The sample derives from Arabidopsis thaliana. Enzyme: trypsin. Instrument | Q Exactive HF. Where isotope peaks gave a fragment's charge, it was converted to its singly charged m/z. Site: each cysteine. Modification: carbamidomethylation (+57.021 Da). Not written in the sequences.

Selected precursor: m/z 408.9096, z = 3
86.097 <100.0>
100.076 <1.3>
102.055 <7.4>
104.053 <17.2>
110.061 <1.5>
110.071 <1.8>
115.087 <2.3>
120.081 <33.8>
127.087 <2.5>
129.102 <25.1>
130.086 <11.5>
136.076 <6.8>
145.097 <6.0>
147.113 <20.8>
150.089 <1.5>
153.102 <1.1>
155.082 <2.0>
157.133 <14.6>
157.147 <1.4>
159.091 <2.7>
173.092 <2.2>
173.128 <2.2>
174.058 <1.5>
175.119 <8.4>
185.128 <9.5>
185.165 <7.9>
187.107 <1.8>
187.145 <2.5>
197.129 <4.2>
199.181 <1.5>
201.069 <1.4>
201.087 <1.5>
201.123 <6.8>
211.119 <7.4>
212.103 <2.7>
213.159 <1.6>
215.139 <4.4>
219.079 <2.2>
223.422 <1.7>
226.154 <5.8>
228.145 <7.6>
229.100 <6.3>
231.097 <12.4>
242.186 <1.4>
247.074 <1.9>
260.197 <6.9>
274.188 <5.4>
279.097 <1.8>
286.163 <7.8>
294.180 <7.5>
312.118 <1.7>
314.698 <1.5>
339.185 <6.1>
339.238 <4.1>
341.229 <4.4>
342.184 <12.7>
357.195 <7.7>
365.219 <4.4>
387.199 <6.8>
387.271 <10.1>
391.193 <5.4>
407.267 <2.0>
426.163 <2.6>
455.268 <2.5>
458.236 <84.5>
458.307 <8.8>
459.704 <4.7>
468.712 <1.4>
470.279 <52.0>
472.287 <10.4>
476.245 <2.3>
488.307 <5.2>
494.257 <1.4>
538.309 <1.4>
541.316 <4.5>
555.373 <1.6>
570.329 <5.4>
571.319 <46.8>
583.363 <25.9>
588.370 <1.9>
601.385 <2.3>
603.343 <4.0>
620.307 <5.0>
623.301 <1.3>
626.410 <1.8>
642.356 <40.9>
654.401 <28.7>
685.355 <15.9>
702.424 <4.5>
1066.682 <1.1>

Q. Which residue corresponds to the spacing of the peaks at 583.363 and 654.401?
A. Peak-to-peak difference 71.038; matches alanine (A), residue mass 71.037.

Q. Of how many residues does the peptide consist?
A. 11 residues.

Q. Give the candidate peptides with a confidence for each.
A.
1. KPMILALARPD [0.99]

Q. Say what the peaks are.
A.
Imm-L/I 86.097
Imm-M 104.053
LA-CO internal 157.133
LA internal 185.128
b2 226.154
AR internal 228.145
PM internal 229.100
y2 231.097
y5^2+ 286.163
b3-H2O 339.185
LAR internal 341.229
PMI internal 342.184
b3 357.195
y3 387.199
PMIL internal 455.268
y4 458.236
b4 470.279
y5 571.319
b5 583.363
y6 642.356
b6 654.401

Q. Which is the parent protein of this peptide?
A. Sucrose-phosphate synthase 1 (SPS1, Q94BT0), residues 476 to 486 (not unique: other genes encoding it, 4).

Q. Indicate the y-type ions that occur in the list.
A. y2, y3, y4, y5 and y6.

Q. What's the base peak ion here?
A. m/z 86.097 is due to Imm-L/I, that is, the immonium ion of leucine or isoleucine.

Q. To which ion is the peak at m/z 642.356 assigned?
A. The peak at m/z 642.356 is assigned to y6, which represents the last 6 residues (ALARPD), charge 1+.